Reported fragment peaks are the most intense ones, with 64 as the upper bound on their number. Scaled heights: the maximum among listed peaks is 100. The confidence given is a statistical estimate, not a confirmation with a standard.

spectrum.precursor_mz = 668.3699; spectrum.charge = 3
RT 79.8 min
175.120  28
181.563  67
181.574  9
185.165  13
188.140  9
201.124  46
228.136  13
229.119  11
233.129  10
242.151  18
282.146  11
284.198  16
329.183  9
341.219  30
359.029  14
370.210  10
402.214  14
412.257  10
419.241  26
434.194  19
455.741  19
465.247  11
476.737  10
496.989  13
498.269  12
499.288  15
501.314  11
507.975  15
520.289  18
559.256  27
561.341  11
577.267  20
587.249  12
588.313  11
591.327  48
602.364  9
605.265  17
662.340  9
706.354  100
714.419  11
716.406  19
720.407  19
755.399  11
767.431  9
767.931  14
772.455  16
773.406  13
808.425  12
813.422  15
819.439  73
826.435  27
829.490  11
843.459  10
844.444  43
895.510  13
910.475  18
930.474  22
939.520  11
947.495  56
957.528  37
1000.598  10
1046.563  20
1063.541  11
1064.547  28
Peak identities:
y1+ 175.120
internal ID-CO 201.124
internal VQ 228.136
internal ID 229.119
internal QI 242.151
internal AIV 284.198
internal NTL 329.183
internal IVQ 341.219
y3-NH3+ 402.214
internal AIVQ 412.257
y3+ 419.241
y8-H2O++ 465.247
y4+ 520.289
y5+ 591.327
y6+ 706.354
b7-H2O+ 755.399
y7+ 819.439
b8-H2O+ 826.435
b8+ 844.444
y8-NH3+ 930.474
b9-H2O+ 939.520
y8+ 947.495
b9+ 957.528
y9+ 1046.563
Proposed peptide: TNTLTK(carb)AAIVQIDATPFR, fair, 80%

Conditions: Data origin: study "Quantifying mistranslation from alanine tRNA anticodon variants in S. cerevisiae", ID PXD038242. Sample species: Saccharomyces cerevisiae. Bead-beating lysis, reduction/alkylation, LysC digestion (or Sulfo-NHS acetylation plus trypsin for Lys variants), C18 stage-tip desalting; C18 nanoLC 95-min gradient, Orbitrap Eclipse data-dependent HCD MS/MS. Experimental condition: material: cells; medium: medium lacking leucine and uracil. Digestion: trypsin. Mass spectrometer: Orbitrap Eclipse. Fragmentation method: HCD.